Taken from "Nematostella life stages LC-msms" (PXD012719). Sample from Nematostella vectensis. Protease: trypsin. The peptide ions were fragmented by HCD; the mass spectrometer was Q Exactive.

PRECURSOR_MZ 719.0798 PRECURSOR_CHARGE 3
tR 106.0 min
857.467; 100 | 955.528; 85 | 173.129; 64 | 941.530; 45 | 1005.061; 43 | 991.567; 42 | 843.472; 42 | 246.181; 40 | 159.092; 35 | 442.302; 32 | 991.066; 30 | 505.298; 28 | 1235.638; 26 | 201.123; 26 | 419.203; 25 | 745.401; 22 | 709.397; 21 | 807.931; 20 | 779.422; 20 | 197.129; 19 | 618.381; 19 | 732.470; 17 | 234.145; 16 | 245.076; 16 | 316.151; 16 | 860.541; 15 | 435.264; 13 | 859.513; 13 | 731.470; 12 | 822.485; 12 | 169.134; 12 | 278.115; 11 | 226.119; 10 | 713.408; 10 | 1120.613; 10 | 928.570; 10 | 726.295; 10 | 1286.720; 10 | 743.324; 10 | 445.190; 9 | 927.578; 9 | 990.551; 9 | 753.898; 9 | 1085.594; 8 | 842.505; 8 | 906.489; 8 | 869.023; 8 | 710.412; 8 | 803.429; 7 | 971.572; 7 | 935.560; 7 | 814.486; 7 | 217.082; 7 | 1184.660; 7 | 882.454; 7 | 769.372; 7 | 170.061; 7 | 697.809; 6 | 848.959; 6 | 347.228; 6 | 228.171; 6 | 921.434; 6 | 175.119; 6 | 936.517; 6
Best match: RFDGVLGIIVTDRDGVPVVK - confident
Theoretical neutral mass: 2154.2161 Da | Precursor error: +0.7 ppm | Explained intensity: 56% | Cleavages seen: 11 of 19 | Protein: Late endosomal/lysosomal adaptor and MAPK and MTOR activator 3 (NEMVEDRAFT_v1g239924, A7RQ93) | Protein positions: 15-34 | Taxon: Nematostella vectensis | Order not shown by the fragments: R1-D3, G4-G7, T11-D12, R13-D14
Assignments: 169.134 (internal-VP-CO), 173.129 (y3^2), 197.129 (internal-VP), 201.123 (internal-VT), 217.082 (internal-TD), 228.171 (y2-H2O), 246.181 (y2), 316.151 (internal-VTD), 419.203 (b3), 435.264 (y8^2), 442.302 (y4), 745.401 (b7), 779.422 (b14^2), 807.931 (b15^2), 848.959 (b16-NH3^2), 857.467 (b16^2), 869.023 (y17^2), 955.528 (b18^2), 971.572 (b9), 991.066 (y19-H2O^2), 991.567 (y19-H2O^2 isotope), 1005.061 (b19^2), 1085.594 (y10), 1184.660 (y11), 1286.720 (b12)